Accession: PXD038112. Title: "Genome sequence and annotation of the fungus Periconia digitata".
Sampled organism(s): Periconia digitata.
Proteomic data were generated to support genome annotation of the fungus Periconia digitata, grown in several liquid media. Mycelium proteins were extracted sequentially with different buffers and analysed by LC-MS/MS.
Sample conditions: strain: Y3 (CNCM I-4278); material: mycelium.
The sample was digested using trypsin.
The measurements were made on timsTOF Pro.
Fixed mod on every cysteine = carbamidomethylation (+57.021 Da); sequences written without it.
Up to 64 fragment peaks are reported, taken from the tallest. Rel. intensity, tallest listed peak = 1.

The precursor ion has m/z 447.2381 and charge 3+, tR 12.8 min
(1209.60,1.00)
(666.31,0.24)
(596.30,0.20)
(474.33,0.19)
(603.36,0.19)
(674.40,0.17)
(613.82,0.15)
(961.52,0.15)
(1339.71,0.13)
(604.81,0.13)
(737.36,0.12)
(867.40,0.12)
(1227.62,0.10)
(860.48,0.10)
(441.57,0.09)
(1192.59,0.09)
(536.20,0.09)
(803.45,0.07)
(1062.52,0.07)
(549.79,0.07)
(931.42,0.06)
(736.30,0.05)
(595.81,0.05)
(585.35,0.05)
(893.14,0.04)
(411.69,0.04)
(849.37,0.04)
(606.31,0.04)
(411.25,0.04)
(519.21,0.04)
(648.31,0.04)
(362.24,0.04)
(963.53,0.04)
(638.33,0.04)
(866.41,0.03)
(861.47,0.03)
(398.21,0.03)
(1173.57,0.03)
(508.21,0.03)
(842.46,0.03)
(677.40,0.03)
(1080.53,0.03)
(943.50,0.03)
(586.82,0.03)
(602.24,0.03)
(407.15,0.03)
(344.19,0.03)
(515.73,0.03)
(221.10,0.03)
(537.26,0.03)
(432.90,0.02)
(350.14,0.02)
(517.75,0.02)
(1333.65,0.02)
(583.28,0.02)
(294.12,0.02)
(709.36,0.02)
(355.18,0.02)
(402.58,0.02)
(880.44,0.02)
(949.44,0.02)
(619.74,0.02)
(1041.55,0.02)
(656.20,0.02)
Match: IQHTGEAELTIK (almost certain)
Calculated mass: 1338.7143 Da | Precursor mass error: -16.3 ppm | Intensity explained: 62% | Bonds covered: 9 of 11 | Protein: Aminopeptidase (PDIGIT_LOCUS3962, A0A9W4U7V8) | Taxon: Periconia digitata | Measured neutral mass: 1338.692 Da | Residues the ladder does not order: L9-T10, I11-K12
Assigned peaks: {"prec-NH3+++": 441.57, "y_4": 474.33, "y_10++": 549.79, "y_5-H2O": 585.35, "y_5": 603.36, "y_11-H2O++": 604.81, "y_11++": 613.82, "b_6-H2O": 648.31, "b_6": 666.31, "y_6": 674.40, "a_7": 709.36, "b_7": 737.36, "y_7": 803.45, "y_8-H2O": 842.46, "b_8-NH3": 849.37, "y_8": 860.48, "b_8": 866.41, "y_9-H2O": 943.50, "y_9": 961.52, "b_10-H2O": 1062.52, "b_10": 1080.53, "y_11-NH3": 1209.60}